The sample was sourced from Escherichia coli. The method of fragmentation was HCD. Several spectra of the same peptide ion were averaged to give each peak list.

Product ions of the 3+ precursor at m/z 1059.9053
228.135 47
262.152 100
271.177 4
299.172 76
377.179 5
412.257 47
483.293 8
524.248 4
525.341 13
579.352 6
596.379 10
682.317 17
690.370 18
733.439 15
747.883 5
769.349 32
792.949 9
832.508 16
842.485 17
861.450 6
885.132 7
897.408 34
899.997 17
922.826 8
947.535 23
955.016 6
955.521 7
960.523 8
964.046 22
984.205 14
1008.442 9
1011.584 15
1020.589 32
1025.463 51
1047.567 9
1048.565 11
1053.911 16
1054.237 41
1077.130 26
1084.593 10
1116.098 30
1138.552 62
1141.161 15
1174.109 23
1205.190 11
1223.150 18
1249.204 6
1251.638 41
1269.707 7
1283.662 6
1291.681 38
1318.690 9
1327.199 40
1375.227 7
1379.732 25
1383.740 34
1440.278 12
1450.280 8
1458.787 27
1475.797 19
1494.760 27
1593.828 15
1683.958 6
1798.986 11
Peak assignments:
228.135  b2
262.152  y2
271.177  a3
299.172  b3
377.179  y3
412.257  b4
483.293  LLQQ internal
524.248  y4
525.341  b5
579.352  b6-NH3
596.379  b6
682.317  y6
690.370  y12^2
733.439  b7
747.883  y13^2
769.349  y7
792.949  b15^2
832.508  b8
842.485  b16^2
897.408  y8
899.997  b17^2
947.535  b9
955.016  y17^2
955.521  y17^2 isotope
960.523  y26^3
964.046  b18^2
984.205  y27^3
1008.442  y9-NH3
1011.584  b19-H2O^2
1020.589  b19^2
1025.463  y9
1047.567  y19^2
1053.911  prec-H2O^3
1054.237  prec-NH3^3
1077.130  b20^2
1084.593  b10
1116.098  y20^2
1138.552  y10
1141.161  b21^2
1205.190  b22^2
1223.150  y22^2
1251.638  y11
1269.707  b12
1291.681  y23^2
1327.199  y24^2
1375.227  y25-NH3^2
1379.732  y12
1383.740  y25^2
1440.278  y26^2
1450.280  b27-NH3^2
1458.787  b27^2
1475.797  y27^2
1494.760  y13
1593.828  y14
1683.958  b16
1798.986  b17
Best hit: NIAIIAHVDHGKTTLVDKLLQQSGTFDSR
Confidence: near certain
Calculated mass: 3176.6942 Da
Explained intensity: 94%
Bonds covered: 22 of 28
Protein: Large ribosomal subunit assembly factor BipA (bipA, P0DTT0)
Residues: 7-35
Species: Escherichia coli